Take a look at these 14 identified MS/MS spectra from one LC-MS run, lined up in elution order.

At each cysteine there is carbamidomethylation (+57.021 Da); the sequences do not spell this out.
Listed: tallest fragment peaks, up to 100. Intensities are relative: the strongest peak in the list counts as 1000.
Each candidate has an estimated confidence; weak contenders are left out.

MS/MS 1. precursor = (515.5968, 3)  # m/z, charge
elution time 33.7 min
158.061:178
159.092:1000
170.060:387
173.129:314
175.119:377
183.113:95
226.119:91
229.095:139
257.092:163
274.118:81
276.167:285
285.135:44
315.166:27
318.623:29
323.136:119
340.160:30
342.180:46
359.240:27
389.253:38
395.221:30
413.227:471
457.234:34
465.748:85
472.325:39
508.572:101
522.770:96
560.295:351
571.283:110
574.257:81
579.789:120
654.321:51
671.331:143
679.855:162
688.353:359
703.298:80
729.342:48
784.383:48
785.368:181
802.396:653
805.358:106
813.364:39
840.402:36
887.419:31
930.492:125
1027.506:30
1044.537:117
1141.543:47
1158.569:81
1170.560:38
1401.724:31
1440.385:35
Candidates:
1. WSINNKNQFHTR (confidence 99%)
Fragment ions:
mz,ion
159.092,W immonium
175.119,y1+
229.095,int(NN)
274.118,b2+
276.167,y2+
285.135,int(FH)
315.166,int(SIN)
342.180,int(INN)
413.227,y3+
457.234,y7-NH3++
465.748,y7++
522.770,y8++
560.295,y4+
571.283,y9-NH3++
579.789,y9++
671.331,y5-NH3+
679.855,y11++
688.353,y5+
784.383,y6-H2O+
785.368,y6-NH3+
802.396,y6+
840.402,b7-NH3+
930.492,y7+
1027.506,y8-NH3+
1044.537,y8+
1141.543,y9-NH3+
1158.569,y9+

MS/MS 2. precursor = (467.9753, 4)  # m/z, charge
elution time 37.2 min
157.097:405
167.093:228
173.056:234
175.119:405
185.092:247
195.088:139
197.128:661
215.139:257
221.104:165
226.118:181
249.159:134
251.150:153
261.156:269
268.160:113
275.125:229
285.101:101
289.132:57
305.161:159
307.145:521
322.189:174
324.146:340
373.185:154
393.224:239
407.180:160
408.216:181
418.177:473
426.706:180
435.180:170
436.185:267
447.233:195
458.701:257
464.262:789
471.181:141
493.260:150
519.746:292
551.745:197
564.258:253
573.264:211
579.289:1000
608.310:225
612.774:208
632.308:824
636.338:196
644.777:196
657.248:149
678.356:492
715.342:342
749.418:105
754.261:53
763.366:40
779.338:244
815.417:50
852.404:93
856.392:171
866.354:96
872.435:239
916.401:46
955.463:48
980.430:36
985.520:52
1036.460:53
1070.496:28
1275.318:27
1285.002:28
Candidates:
1. ELDDHHHLGHVDAAFR (confidence 99%)
Fragment ions:
mz,ion
175.119,y1+
215.139,a2+
305.161,y2-NH3+
322.189,y2+
393.224,y3+
408.216,y7++
447.233,y4-NH3+
464.262,y4+
493.260,y9++
579.289,y5+
678.356,y6+
815.417,y7+
866.354,b7-H2O+
872.435,y8+
985.520,y9+
1036.460,b9-H2O+

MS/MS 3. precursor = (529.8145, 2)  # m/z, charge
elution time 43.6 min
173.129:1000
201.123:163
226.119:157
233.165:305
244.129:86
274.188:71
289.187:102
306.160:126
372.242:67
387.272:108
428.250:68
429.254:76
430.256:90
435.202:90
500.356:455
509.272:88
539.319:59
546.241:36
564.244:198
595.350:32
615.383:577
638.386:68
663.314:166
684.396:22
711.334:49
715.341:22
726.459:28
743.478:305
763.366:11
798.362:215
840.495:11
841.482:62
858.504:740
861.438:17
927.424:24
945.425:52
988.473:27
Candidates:
1. SIDKDLIVR (confidence 99%)
Fragment ions:
mz,ion
173.129,a2+
201.123,b2+
244.129,int(DK)
274.188,y2+
372.242,y6++
387.272,y3+
500.356,y4+
615.383,y5+
743.478,y6+
840.495,y7-H2O+
841.482,y7-NH3+
858.504,y7+

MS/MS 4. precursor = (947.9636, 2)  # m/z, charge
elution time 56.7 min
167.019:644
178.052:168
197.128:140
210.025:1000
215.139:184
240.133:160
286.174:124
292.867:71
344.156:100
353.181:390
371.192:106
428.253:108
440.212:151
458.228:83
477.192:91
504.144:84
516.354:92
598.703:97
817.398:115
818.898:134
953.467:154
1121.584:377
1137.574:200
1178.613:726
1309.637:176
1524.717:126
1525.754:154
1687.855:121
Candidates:
1. ELQSQMGPYTDELKQK (confidence 90%)
Fragment ions:
mz,ion
215.139,a2+
344.156,int(QSQ)
353.181,b3-H2O+
371.192,b3+
440.212,b4-H2O+
458.228,b4+
516.354,y4+
1121.584,y9+
1178.613,y10+
1309.637,y11+
1524.717,y13+

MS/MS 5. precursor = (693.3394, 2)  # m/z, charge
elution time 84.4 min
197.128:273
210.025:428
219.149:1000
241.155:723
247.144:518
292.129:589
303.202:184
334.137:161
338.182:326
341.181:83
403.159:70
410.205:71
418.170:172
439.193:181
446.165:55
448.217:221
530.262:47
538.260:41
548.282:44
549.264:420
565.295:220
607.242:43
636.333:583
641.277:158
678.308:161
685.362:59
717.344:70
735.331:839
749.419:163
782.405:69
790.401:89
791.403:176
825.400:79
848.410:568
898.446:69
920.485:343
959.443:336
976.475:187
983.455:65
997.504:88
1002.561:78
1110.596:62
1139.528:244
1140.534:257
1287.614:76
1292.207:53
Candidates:
1. VFYQIGETWDK (confidence 99%)
Fragment ions:
mz,ion
219.149,a2+
247.144,b2+
292.129,int(YQ)
403.159,int(TWD)
410.205,b3+
439.193,int(FYQ)
448.217,y3+
538.260,b4+
549.264,y4+
678.308,y5+
735.331,y6+
848.410,y7+
959.443,y8-NH3+
976.475,y8+
1139.528,y9+
1140.534,y9+ 13C

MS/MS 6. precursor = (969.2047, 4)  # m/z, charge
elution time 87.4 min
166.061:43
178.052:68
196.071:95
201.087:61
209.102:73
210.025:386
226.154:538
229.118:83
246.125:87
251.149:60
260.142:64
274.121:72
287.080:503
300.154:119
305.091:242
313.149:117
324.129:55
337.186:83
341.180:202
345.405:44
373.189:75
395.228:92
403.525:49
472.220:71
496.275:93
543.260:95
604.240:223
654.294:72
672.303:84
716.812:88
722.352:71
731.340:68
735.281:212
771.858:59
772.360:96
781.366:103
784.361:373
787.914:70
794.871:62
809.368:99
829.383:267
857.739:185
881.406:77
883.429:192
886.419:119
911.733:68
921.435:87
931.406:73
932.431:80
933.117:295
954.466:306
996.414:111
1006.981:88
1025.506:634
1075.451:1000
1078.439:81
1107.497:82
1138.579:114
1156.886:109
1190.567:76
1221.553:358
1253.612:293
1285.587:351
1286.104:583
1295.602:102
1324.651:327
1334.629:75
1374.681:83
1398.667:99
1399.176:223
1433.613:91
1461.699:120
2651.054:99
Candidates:
1. GSCVEAMKPDPKPDGLSEHYDVHADIAAVCQTFTK (confidence 90%)
Fragment ions:
mz,ion
201.087,int(EA)
209.102,int(HA)
226.154,int(KP)
229.118,int(VE)
260.142,int(MK)
287.080,b3-H2O+
300.154,int(VEA)
305.091,b3+
324.129,int(HAD)
341.180,int(KPD)
395.228,y3+
472.220,int(MKPD)
496.275,y4+
604.240,b6+
722.352,y13-H2O++
731.340,y19+++
735.281,b7+
784.361,y6+
883.429,y7+
954.466,y8+
1025.506,y9+
1075.451,b10+
1138.579,y10+
1190.567,y32+++
1253.612,y11+
1324.651,y12+
1461.699,y13+

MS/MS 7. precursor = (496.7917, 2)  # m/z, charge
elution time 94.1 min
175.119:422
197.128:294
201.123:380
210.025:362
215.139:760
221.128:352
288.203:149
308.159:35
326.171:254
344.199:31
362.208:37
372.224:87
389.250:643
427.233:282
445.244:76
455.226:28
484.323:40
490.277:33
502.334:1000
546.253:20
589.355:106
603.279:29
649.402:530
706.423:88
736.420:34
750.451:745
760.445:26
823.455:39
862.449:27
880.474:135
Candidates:
1. ELTFLTLR (confidence 99%)
Fragment ions:
mz,ion
175.119,y1+
215.139,a2+
288.203,y2+
326.171,b3-H2O+
344.199,int(LTF-H2O)
362.208,int(LTF)
372.224,y3-NH3+
389.250,y3+
484.323,y4-H2O+
502.334,y4+
649.402,y5+
750.451,y6+

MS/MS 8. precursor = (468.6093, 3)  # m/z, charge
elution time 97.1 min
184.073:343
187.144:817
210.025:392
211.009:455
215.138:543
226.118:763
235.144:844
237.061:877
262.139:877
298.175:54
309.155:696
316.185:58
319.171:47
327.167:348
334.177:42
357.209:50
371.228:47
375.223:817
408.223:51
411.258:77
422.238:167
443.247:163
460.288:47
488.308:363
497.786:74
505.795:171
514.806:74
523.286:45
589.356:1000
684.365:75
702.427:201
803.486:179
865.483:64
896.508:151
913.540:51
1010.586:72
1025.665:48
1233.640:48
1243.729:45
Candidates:
1. VYLPQTITILDK (confidence 99%)
Fragment ions:
mz,ion
187.144,int(TI-CO)
215.138,int(TI)
226.118,int(PQ)
235.144,a2+
262.139,y2+
298.175,int(TIT-H2O)
309.155,int(PQT-H2O)
316.185,int(TIT)
327.167,int(PQT)
357.209,y3-H2O+
375.223,y3+
443.247,int(TILD)
488.308,y4+
505.795,y9-H2O++
514.806,y9++
589.356,y5+
684.365,b6-H2O+
803.486,y7+
913.540,y8-H2O+
1010.586,y9-H2O+

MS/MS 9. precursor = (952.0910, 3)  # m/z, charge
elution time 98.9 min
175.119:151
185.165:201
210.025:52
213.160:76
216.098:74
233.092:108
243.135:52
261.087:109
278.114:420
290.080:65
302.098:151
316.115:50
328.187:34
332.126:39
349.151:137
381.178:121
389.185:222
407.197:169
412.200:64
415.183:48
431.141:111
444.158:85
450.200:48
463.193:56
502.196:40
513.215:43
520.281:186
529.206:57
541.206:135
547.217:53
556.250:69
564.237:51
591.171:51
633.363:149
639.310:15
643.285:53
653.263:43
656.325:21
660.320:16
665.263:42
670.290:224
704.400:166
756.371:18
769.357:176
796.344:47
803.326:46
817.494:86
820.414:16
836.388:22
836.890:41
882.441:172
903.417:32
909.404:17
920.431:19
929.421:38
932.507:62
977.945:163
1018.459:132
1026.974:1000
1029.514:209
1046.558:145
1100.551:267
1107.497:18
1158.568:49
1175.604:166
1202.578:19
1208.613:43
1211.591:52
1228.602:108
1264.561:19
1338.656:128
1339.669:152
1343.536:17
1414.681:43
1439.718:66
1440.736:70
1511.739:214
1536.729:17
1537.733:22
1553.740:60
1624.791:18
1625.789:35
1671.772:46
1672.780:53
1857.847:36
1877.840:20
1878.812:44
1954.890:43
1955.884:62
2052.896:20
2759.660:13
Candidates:
1. IVDGEECPPGECPWQAFLVNHEDR (confidence 99%)
Fragment ions:
mz,ion
175.119,y1+
185.165,a2+
213.160,b2+
302.098,int(DGE)
316.115,int(GEE)
328.187,b3+
381.178,int(PPGE)
412.200,int(PWQ)
431.141,int(DGEE)
444.158,int(PGEC)
541.206,int(PPGEC)
556.250,y4+
643.285,b6+
653.263,y5-NH3+
670.290,y5+
756.371,y12++
769.357,y6+
803.326,b7+
836.388,y13++
836.890,y13++ 13C
882.441,y7+
929.421,y15++
977.945,y16++
1029.514,y8+
1100.551,y9+
1211.591,y10-NH3+
1228.602,y10+
1343.536,b12+
1414.681,y11+
1511.739,y12+
1671.772,y13+
1672.780,y13+ 13C
1857.847,y15+
1954.890,y16+
1955.884,y16+ 13C

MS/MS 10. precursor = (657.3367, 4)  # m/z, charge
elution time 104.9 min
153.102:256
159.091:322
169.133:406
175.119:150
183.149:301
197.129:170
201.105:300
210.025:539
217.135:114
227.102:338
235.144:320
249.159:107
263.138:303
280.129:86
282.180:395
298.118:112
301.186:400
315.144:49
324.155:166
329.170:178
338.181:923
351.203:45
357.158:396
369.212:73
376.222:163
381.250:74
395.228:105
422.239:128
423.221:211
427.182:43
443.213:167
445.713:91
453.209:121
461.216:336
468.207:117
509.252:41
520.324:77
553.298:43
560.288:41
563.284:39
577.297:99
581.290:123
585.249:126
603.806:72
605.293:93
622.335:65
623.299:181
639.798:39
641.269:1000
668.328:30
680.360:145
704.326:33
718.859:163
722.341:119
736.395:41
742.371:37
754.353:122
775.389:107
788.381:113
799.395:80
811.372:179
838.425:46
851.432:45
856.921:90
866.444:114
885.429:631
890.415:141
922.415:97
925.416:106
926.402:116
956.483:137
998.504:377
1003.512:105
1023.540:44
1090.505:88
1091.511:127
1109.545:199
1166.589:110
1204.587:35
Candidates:
1. EAPEPVPDSPAIVSAPLAPMPVCPGK (confidence 90%)
Fragment ions:
mz,ion
280.129,b3-H2O+
301.186,y3+
329.170,y6++
427.182,b4+
443.213,y8++
461.216,y4+
560.288,y5+
605.293,b6-H2O+
623.299,b6+
788.381,y7+
885.429,y8+
922.415,b9+
956.483,y9+
1090.505,b11+
1166.589,y11+

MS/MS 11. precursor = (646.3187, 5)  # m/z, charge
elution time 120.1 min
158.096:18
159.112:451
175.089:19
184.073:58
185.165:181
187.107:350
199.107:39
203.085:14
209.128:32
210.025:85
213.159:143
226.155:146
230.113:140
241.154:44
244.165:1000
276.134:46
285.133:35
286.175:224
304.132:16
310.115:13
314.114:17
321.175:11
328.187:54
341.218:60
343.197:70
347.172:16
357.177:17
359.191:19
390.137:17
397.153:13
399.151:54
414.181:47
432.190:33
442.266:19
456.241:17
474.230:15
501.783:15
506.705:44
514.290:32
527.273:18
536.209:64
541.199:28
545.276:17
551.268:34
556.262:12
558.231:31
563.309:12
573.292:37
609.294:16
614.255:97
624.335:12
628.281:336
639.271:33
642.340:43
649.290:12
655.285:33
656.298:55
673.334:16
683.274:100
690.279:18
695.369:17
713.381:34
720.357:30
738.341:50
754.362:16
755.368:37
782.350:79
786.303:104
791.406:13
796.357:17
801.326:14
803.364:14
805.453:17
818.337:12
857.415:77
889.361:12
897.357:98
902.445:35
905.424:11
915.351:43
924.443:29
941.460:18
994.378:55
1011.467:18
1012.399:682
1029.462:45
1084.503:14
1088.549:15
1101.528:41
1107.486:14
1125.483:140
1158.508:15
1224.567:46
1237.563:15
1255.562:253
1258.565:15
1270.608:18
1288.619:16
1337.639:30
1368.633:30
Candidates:
1. SVVLDQANNFQAMTQLVIPEGDHFVDDPK (confidence 99%)
Fragment ions:
mz,ion
159.112,a2+
175.089,int(AM-CO)
185.165,int(VL-CO)
187.107,b2+
203.085,int(AM)
213.159,int(VL)
226.155,y2-H2O+
230.113,int(TQ)
244.165,y2+
276.134,int(FQ)
285.133,int(HF)
286.175,b3+
304.132,int(AMT)
310.115,int(GDH)
328.187,int(VLD)
341.218,int(QLV)
343.197,int(TQL)
347.172,int(FQA)
357.177,int(LDQ)
359.191,y3+
399.151,int(PEGD)
432.190,int(QAMT)
442.266,int(TQLV)
456.241,int(VLDQ)
514.290,b5+
536.209,int(PEGDH)
556.262,y5-NH3+
573.292,y5+
624.335,b6-H2O+
628.281,y11++
642.340,b6+
683.274,int(PEGDHF)
695.369,b7-H2O+
713.381,b7+
720.357,y6+
857.415,y7+
905.424,y24+++
924.443,b9-NH3+
941.460,b9+
1011.467,y9-H2O+
1029.462,y9+
1088.549,b10+
1158.508,y10+
1237.563,y11-H2O+
1255.562,y11+
1270.608,b12-NH3+
1368.633,y12+

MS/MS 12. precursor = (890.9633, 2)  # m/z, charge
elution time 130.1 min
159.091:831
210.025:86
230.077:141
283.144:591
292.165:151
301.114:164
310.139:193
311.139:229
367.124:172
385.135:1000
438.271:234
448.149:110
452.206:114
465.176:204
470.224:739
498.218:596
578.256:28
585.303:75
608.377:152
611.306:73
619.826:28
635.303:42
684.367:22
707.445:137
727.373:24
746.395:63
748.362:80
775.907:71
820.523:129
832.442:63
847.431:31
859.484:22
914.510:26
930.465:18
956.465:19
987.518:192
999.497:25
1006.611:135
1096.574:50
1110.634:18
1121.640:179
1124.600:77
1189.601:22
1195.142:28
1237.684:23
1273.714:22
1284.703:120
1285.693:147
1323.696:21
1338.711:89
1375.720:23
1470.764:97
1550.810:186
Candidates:
1. YFWYDWIVAVYKK (confidence 90%)
Fragment ions:
mz,ion
159.091,W immonium
283.144,a2+
311.139,b2+
438.271,y3+
465.176,int(WYD)
608.377,y5+
707.445,y6+
727.373,y11-NH3++
820.523,y7+
1006.611,y8+
1121.640,y9+
1284.703,y10+
1470.764,y11+
Probable second peptide in the scan: DNALSSIPPDIPDTLHQLWLTGNR, 3+, precursor 891.79. Ions: b2+ 230.077, b3+ 301.114, y6+ 746.395, y7+ 859.484, y9+ 1124.600, y10+ 1237.684, y13+ 1550.810

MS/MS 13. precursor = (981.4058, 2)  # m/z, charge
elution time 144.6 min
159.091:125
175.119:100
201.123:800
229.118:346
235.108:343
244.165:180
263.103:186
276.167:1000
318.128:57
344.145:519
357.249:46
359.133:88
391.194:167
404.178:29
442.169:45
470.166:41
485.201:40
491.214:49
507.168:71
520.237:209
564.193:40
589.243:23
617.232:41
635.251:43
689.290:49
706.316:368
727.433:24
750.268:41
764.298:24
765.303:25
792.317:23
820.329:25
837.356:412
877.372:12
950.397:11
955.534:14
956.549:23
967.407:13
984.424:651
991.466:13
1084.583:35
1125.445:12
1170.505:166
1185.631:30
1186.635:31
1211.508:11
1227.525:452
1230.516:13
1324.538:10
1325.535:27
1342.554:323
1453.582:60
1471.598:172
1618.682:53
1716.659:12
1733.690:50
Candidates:
1. DIDFEDGWFMWEDTR (confidence 99%)
Fragment ions:
mz,ion
159.091,W immonium
175.119,y1+
201.123,a2+
229.118,b2+
235.108,int(DF-CO)
263.103,int(DF)
276.167,y2+
318.128,int(MW)
344.145,b3+
359.133,int(DGW)
391.194,y3+
491.214,b4+
520.237,y4+
689.290,y5-NH3+
706.316,y5+
820.329,y6-NH3+
837.356,y6+
967.407,y7-NH3+
984.424,y7+
1125.445,b9+
1170.505,y8+
1227.525,y9+
1324.538,y10-H2O+
1325.535,y10-NH3+
1342.554,y10+
1453.582,y11-H2O+
1471.598,y11+
1716.659,y13-NH3+
1733.690,y13+

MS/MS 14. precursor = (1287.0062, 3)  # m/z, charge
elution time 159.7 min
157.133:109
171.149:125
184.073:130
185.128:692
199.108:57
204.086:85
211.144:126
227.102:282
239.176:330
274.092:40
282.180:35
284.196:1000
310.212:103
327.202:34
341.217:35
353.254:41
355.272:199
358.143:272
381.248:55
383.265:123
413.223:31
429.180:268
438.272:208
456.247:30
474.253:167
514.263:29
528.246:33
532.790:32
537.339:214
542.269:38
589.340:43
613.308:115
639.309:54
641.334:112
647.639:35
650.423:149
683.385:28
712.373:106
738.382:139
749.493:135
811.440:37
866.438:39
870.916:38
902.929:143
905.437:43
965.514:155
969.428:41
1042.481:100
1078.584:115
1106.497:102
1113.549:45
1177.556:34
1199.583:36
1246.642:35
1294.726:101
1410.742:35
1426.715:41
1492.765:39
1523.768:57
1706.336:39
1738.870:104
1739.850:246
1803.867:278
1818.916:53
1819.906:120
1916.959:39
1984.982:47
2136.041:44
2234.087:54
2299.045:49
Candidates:
1. LAVVPEMAPVVQVLVYSM(ox)LPSETVIAHSM(ox)NFPTEK (confidence 90%)
Fragment ions:
mz,ion
157.133,a2+
185.128,b2+
284.196,b3+
327.202,int(VVQ)
341.217,int(QVL)
355.272,a4+
358.143,int(PEM)
383.265,b4+
429.180,int(PEMA)
456.247,y4-H2O+
474.253,y4+
811.440,b8+
905.437,y8-CH4SO+
969.428,y8+
1106.497,y9+
1426.715,y25++
1738.870,y31++
1739.850,y16-CH4SO+
1803.867,y16+
1916.959,y17+

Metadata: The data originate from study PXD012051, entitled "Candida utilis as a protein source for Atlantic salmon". Taxon: Salmo salar. Plasma diluted to 40 µg protein, in-solution trypsin digestion, ZipTip C18 cleanup; nanoLC on 50 cm Acclaim PepMap C18 coupled to Q Exactive, DDA top-10 HCD, label-free MS1 quantification with MaxQuant. Experimental condition: material: blood plasma. For digestion, trypsin was used. Measured on Q Exactive.